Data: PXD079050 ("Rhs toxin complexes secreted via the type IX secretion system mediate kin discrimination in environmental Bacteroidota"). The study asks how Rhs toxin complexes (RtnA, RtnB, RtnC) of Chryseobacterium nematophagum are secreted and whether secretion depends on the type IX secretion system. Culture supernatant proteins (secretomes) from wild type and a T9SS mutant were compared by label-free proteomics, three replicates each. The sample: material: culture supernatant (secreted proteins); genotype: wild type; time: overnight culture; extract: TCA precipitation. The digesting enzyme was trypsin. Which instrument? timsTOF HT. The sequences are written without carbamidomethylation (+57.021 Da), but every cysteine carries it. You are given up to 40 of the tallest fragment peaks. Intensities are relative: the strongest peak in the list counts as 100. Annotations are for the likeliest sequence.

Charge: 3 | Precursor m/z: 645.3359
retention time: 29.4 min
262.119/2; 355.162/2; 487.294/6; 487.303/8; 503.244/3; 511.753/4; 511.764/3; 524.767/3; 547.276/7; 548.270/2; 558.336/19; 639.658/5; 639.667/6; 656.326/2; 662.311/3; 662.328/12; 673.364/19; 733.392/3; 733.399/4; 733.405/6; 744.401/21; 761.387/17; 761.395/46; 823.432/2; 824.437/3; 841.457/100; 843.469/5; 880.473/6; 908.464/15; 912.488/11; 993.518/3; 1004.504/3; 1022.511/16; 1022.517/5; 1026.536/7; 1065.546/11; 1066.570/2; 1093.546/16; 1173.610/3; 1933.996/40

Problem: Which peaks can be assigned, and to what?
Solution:
487.303 y4
558.336 y5 +A
673.364 y6 +D
744.401 y7 +A
841.457 y8 +P
912.488 y9 +A
1026.536 y10 +N
1173.610 y11 +F
662.328 b5
761.395 b6 +V
908.464 b7 +F
1022.511 b8 +N
511.753 b8^2
1093.546 b9 +A
547.276 b9^2
1004.504 b8-18
503.244 b8-17^2
733.399 a6
880.473 a7
1065.546 a9
639.658 parent-17^3
1933.996 parent
262.119 internal FN
355.162 internal APAD

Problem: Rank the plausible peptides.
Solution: VRYENVFNAPADAPSKR
P(correct): 99%
Other candidates: none

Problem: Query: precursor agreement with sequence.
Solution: The theoretical m/z is 645.3341, which gives an error of +2.7 ppm.

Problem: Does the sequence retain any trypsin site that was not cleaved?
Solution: No cut occurred after R2 and K16, so the count is 2.

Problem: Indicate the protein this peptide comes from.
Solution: DUF4377 domain-containing protein (D1632_17330, A0A3M7L5R5), residues 147 to 163.

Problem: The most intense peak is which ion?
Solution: The ion y8 gives the peak at m/z 841.457; it corresponds to the last 8 residues (PADAPSKR), charge 1+.